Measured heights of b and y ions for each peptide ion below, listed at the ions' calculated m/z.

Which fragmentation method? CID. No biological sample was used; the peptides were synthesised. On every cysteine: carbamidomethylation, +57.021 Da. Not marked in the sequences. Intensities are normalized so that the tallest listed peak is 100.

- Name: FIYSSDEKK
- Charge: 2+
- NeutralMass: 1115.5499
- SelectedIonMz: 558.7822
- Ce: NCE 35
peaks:
    261.16	17 <b2>
    275.21	7 <y2>
    347.17	1 <y6++>
    404.25	4 <y3>
    424.22	4 <b3>
    428.71	17 <y7++>
    485.25	6 <y8++>
    485.73	6 <b8++>
    511.26	2 <b4>
    519.28	3 <y4>
    598.29	1 <b5>
    606.31	7 <y5>
    693.34	21 <y6>
    713.31	3 <b6>
    842.36	5 <b7>
    856.40	100 <y7>
    969.49	2 <y8>
    970.45	2 <b8>
END

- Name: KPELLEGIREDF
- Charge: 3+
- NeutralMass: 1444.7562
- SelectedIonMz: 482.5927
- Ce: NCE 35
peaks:
    166.09	22 <y1>
    226.15	2 <b2>
    281.11	5 <y2>
    291.19	7 <b5++>
    340.17	6 <y5++>
    355.71	47 <b6++>
    368.68	44 <y6++>
    384.22	15 <b7++>
    410.16	7 <y3>
    433.21	25 <y7++>
    440.76	20 <b8++>
    468.28	24 <b4>
    489.75	1 <y8++>
    518.81	31 <b9++>
    546.29	1 <y9++>
    566.26	40 <y4>
    581.37	37 <b5>
    583.33	23 <b10++>
    610.81	2 <y10++>
    640.85	100 <b11++>
    659.34	1 <y11++>
    679.34	10 <y5>
    710.41	29 <b6>
    736.36	48 <y6>
    767.43	12 <b7>
    865.41	5 <y7>
    880.51	1 <b8>
    978.49	1 <y8>
    1091.57	1 <y9>
END

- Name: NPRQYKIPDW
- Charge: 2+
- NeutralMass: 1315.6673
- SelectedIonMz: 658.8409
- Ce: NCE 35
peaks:
    205.10	5 <y1>
    212.10	1 <b2>
    320.12	10 <y2>
    330.17	1 <b5++>
    368.20	3 <b3>
    394.21	7 <b6++>
    411.21	1 <y6++>
    417.18	56 <y3>
    450.76	15 <b7++>
    475.24	2 <y7++>
    496.26	5 <b4>
    499.28	9 <b8++>
    530.26	16 <y4>
    553.29	15 <y8++>
    556.80	57 <b9++>
    601.82	25 <y9++>
    659.33	1 <b5>
    787.42	23 <b6>
    821.42	7 <y6>
    900.51	100 <b7>
    949.48	2 <y7>
    997.56	2 <b8>
    1105.58	1 <y8>
    1112.58	6 <b9>
    1202.63	1 <y9>
END

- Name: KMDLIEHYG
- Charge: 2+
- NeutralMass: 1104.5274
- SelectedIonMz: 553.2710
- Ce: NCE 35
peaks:
    239.10	11 <y2>
    253.11	1 <y4++>
    260.14	2 <b2>
    301.17	2 <b5++>
    309.65	1 <y5++>
    365.69	1 <b6++>
    366.19	1 <y6++>
    375.17	5 <b3>
    376.16	13 <y3>
    434.22	30 <b7++>
    488.25	4 <b4>
    489.22	3 <y8++>
    505.20	14 <y4>
    515.75	100 <b8++>
    601.34	8 <b5>
    618.29	6 <y5>
    730.38	8 <b6>
    731.37	15 <y6>
    846.40	11 <y7>
    867.44	26 <b7>
    977.44	25 <y8>
    1030.50	1 <b8>
END

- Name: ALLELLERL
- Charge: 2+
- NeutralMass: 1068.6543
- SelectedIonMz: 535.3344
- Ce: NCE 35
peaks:
    185.13	4 <b2>
    288.20	6 <y2>
    298.21	5 <b3>
    322.21	1 <y5++>
    417.25	17 <y3>
    427.26	8 <b4>
    443.27	11 <y7++>
    469.79	100 <b8++>
    499.82	1 <y8++>
    530.33	10 <y4>
    540.34	1 <b5>
    643.41	10 <y5>
    653.42	11 <b6>
    772.46	10 <y6>
    782.47	5 <b7>
    885.54	10 <y7>
    938.57	12 <b8>
    998.62	1 <y8>
END

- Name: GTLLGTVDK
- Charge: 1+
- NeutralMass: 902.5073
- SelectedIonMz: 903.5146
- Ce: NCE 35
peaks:
    262.14	8 <y2>
    272.16	6 <b3>
    361.21	27 <y3>
    385.24	17 <b4>
    442.27	6 <b5>
    462.26	30 <y4>
    519.28	100 <y5>
    543.31	9 <b6>
    632.36	84 <y6>
    642.38	18 <b7>
    745.45	42 <y7>
    757.41	27 <b8>
    846.49	3 <y8>
END